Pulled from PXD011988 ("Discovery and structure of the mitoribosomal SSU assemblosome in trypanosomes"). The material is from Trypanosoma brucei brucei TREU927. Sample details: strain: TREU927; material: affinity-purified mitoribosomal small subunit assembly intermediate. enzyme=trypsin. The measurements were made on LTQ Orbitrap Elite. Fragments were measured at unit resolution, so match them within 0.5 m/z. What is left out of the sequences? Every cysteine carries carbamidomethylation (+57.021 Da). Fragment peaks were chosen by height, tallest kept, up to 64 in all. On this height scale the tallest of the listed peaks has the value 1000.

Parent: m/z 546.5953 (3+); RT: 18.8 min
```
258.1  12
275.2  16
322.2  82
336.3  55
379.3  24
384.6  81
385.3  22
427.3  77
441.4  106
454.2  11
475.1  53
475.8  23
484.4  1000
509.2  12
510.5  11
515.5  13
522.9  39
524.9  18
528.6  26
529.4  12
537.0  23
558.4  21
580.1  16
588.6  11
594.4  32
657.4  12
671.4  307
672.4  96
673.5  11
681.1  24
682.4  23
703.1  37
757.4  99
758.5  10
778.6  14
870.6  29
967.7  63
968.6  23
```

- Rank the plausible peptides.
    HHPEGLPLYNDMSK (0.99)

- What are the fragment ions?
  275.2 [b2] | 336.3 [b6^2+] | 379.3 [y6^2+] | 384.6 [b7^2+] | 441.4 [b8^2+] | 484.4 [y8^2+] | 522.9 [b9^2+] | 558.4 [b5] | 594.4 [y5] | 671.4 [b6] | 672.4 [b6 M+1] | 682.4 [y12^2+] | 703.1 [b12^2+] | 757.4 [y6] | 758.5 [y6 M+1] | 870.6 [y7] | 967.7 [y8] | 968.6 [y8 M+1]